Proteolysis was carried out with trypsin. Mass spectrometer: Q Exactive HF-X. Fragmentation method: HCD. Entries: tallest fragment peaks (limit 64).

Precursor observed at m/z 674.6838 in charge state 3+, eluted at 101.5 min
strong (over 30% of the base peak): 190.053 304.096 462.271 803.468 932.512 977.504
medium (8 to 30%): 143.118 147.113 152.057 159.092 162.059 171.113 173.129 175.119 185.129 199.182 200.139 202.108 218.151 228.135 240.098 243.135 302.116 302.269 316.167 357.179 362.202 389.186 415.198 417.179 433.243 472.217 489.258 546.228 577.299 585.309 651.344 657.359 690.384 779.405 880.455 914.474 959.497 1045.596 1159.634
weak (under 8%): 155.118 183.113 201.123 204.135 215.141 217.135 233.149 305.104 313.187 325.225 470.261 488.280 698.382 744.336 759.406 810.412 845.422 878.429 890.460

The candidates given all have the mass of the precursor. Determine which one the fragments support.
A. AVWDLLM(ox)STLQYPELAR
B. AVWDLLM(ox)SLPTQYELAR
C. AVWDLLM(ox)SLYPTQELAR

B fits best. Matches (b and y ions) = 7 for A, 12 for B and 9 for C.

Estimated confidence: 99%
Fragment assignments: 143.12 [a2], 159.09 [W immonium], 171.11 [b2], 175.12 [y1], 415.20 [int(WDL)], 472.22 [b4], 488.28 [y4], 489.26 [y8^2], 585.31 [b5], 651.34 [y5], 698.38 [b6], 779.41 [y6], 845.42 [b7], 880.46 [y7], 959.50 [y8-18], 977.50 [y8]